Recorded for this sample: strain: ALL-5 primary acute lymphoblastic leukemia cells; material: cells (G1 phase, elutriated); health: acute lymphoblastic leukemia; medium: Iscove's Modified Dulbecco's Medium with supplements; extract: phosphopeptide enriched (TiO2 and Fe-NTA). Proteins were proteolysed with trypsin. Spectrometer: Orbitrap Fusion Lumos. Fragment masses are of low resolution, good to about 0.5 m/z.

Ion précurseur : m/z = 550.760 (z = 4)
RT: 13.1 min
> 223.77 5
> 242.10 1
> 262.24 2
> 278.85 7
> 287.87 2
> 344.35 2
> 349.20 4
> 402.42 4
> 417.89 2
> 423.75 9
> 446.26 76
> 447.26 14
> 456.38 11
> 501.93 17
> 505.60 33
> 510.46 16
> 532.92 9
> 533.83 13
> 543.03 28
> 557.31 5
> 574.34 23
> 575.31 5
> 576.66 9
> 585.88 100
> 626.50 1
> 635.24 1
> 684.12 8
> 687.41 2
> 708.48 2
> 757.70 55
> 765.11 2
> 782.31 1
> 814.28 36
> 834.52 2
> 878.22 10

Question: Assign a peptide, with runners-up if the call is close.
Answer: [+229.1629]-RHS[+79.9663]M[+15.9949]REEDFIQPSSR [0.99]

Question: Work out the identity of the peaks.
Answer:
| m/z | ion |
|---|---|
| 349.20 | y3 |
| 446.26 | y4 |
| 223.77 | y4++ |
| 574.34 | y5 |
| 834.52 | y7 |
| 684.12 | b8++ |
| 456.38 | b8+++ |
| 757.70 | b9++ |
| 505.60 | b9+++ |
| 814.28 | b10++ |
| 543.03 | b10+++ |
| 878.22 | b11++ |
| 585.88 | b11+++ |
| 557.31 | y5-NH3 |
| 423.75 | b8-H3PO4+++ |
| 765.11 | b10-H3PO4++ |
| 510.46 | b10-H3PO4+++ |
| 447.26 | y4 isotope |
| 575.31 | y5 isotope |

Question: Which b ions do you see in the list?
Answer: b8, b9, b10 and b11.

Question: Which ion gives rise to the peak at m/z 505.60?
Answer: The peak at m/z 505.60 is b9+++: the first 9 residues (RHSMREEDF), charge 3+.

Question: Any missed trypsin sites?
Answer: Missed cleavage count: 2; located after R1 and R5.